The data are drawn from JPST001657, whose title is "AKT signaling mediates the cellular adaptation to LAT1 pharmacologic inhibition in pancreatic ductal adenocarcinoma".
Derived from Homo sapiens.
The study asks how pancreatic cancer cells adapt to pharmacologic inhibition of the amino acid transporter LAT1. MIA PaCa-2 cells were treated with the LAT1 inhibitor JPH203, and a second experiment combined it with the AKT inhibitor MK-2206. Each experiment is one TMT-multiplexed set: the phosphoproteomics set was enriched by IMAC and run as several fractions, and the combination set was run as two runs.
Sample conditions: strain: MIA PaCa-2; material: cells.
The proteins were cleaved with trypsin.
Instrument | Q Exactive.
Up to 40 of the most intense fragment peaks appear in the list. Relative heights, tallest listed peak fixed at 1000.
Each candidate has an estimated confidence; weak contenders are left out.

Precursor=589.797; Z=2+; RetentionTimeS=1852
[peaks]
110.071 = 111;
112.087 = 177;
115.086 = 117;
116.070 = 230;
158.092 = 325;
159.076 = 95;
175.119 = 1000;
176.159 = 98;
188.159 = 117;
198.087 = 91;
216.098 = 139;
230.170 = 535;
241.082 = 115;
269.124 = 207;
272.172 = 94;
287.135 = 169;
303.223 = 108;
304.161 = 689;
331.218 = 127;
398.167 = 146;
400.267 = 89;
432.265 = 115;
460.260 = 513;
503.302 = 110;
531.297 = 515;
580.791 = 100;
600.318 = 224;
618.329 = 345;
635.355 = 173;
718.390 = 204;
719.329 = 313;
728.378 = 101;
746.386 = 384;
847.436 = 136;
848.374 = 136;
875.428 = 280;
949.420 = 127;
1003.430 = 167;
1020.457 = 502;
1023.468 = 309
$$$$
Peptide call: (+229.16)-TEASQEER
ID confidence: 99%
Modifications: a TMT 6/10/11-plex tag on the N-terminus
Molecular formula: C44[13C]4H80N13[15N]O20
Monoisotopic mass: 1177.5778 Da
From protein: Nucleolar protein 8 (NOL8, Q76FK4)
Residues: 704-711
Organism: Homo sapiens
Neutral mass: 1177.579 Da
What each peak is: 112.087 imm. R-NH3 | 158.092 y1-NH3+ | 159.076 int. AS | 175.119 y1+ | 198.087 int. SQ-H2O | 216.098 int. SQ | 230.170 whole tag | 287.135 y2-NH3+ | 303.223 a1+ | 304.161 y2+ | 331.218 b1+ | 432.265 a2+ | 460.260 b2+ | 503.302 a3+ | 531.297 b3+ | 580.791 p-H2O++ | 600.318 b4-H2O+ | 618.329 b4+ | 718.390 a5+ | 719.329 y6+ | 728.378 b5-H2O+ | 746.386 b5+ | 847.436 a6+ | 848.374 y7+ | 875.428 b6+